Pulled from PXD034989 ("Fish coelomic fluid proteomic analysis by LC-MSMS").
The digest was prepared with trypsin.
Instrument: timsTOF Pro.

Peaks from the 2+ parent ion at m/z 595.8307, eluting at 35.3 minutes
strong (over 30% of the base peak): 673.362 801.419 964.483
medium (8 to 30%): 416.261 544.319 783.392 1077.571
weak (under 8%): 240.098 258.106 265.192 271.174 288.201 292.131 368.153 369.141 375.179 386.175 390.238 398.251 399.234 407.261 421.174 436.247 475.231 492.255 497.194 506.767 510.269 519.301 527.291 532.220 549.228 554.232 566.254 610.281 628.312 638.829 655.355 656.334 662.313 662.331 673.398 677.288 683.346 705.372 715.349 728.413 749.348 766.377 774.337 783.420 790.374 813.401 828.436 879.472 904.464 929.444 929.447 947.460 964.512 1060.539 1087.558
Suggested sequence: LLYQEQQLR (high)
Modifications: none; Theoretical neutral mass: 1189.6455 Da; Error: +1.1 ppm; Matched intensity: 75%; Bonds covered: 7 of 8; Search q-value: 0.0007; Protein: Alpha-2-macroglobulin isoform X1 (LOC106597686, A0ABM3FAW5); Residues the ladder does not order: L8-R9
Ions assigned: 288.20 y2 +LR | 416.26 y3 +Q | 544.32 y4 +Q | 673.36 y5 +E | 801.42 y6 +Q | 964.48 y7 +Y | 1077.57 y8 +L | 390.24 b3 +LLY | 271.17 y2-17 | 398.25 y3-18 | 399.23 y3-17 | 527.29 y4-17 | 655.36 y5-18 | 656.33 y5-17 | 947.46 y7-17 | 1060.54 y8-17 | 240.10 QE-18 internal | 258.11 QE internal | 292.13 YQ internal | 549.23 YQEQ internal